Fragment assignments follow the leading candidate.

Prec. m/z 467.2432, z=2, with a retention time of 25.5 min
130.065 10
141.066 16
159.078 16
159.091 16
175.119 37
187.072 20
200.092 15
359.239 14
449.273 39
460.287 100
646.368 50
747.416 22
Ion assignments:
159.08	a2
159.09	imm W
175.12	y1
187.07	b2
359.24	y3
460.29	y4
646.37	y5
747.42	y6
Call: GETWTAIR
Chance of being right: 99%
Mods: none; Elemental formula: C41H64N12O13; Protein match: Laccase abr2 (abr2, E9RBR0); Location: 535-542; Observed mass: 932.472 Da

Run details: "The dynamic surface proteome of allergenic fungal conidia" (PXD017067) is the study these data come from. The study profiles surface-exposed and secreted proteins of allergenic fungal conidia by trypsin shaving, comparing the Aspergillus fumigatus surface proteome across growth temperatures and germination stages, and extends the comparison to Alternaria alternata, Penicillium rubens and Cladosporium herbarum. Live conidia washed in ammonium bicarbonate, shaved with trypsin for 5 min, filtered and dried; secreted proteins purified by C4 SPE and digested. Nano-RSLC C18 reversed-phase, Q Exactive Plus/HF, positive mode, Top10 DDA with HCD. The enzyme used for digestion was trypsin.